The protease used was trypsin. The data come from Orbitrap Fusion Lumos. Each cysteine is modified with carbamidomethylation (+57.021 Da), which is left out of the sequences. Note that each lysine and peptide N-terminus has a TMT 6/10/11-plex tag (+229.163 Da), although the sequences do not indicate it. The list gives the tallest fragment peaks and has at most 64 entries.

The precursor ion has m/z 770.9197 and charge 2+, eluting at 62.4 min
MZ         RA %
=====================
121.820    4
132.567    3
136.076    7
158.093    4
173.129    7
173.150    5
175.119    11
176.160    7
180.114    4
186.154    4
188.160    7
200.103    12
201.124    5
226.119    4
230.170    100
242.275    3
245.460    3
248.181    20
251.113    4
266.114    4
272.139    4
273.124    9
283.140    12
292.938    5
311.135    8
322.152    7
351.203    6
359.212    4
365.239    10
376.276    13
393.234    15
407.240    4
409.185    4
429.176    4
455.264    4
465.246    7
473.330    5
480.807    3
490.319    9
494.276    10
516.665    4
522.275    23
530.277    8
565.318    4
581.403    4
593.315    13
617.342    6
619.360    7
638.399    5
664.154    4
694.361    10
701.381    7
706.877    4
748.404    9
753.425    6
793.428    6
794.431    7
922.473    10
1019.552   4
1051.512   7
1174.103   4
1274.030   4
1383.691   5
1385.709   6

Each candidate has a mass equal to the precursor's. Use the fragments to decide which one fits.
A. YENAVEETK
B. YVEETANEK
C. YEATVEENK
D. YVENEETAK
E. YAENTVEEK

C
Matched ions (b and y): 4 for A, 4 for B, 12 for C, 2 for D and 3 for E.

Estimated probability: 0.99
Assigned peaks: [(376.276, "y1"), (490.319, "y2"), (619.360, "y3"), (748.404, "y4"), (1019.552, "y7"), (393.234, "b1"), (522.275, "b2"), (593.315, "b3"), (694.361, "b4"), (793.428, "b5"), (922.473, "b6"), (1051.512, "b7"), (365.239, "a1"), (494.276, "a2"), (565.318, "a3"), (136.076, "immonium Y"), (230.170, "cleaved tag")]